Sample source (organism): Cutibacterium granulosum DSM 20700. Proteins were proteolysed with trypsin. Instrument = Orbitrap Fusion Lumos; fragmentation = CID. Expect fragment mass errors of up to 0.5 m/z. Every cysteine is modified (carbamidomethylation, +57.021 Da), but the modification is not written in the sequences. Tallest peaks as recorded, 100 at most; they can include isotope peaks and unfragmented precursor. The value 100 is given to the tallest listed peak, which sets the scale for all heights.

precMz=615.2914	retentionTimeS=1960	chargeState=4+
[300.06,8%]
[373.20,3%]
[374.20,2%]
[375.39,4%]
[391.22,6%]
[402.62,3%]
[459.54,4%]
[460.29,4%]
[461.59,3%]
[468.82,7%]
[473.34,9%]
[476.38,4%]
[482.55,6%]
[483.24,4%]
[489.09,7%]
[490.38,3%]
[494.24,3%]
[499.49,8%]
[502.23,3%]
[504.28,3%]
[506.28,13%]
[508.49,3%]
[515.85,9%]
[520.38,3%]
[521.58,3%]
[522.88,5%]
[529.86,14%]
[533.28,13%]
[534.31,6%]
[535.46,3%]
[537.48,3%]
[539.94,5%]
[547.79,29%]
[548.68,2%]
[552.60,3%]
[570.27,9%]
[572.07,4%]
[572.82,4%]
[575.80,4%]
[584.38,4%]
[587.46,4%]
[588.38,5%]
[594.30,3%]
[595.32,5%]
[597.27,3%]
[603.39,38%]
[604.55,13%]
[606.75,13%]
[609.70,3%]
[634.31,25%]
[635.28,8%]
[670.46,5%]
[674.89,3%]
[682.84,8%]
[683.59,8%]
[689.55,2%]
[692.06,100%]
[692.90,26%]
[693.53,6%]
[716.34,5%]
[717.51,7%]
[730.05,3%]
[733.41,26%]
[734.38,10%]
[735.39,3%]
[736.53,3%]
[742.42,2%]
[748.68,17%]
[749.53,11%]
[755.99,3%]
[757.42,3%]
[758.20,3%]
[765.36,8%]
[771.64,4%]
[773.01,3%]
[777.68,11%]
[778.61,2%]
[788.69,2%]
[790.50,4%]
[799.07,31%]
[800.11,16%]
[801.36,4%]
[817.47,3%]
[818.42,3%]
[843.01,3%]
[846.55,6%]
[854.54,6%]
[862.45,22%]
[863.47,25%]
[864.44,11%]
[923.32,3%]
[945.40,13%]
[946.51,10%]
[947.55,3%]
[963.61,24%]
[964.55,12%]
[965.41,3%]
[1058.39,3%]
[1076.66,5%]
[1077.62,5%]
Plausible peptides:
1. KFDDQVETICQSAHEHGTSLR | 99%
Molecular formula: C102H160N32O37S
Calculated monoisotopic mass: 2457.1343 Da
Mass error: +0.9 ppm
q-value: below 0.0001
Source protein: 4-hydroxy-3-methylbut-2-en-1-yl diphosphate synthase (flavodoxin) (ispG, A0A9X5LUZ4)
Location: 132-152
Observed mass: 2457.136 Da
Residues the ladder does not order: F2-D3, C10-Q11, S12-E15, T18-R21
Assigned peaks:
b3-H2O	373.20
b3	391.22
y4	476.38
b4	506.28
y5	533.28
y10(2+)	547.79
b5	634.31
b5 iso1	635.28
y6	670.46
b11(2+) or y12-H2O(2+)	682.84
y12(2+)	692.06
b6-NH3	716.34
b6	733.41
b6 iso1	734.38
y13(2+)	748.68
y20(3+)	777.68
y14(2+)	799.07
b7	862.45
y15(2+)	863.47
b8-H2O	945.40
b8-H2O iso1	946.51
b16(2+) or b8	963.61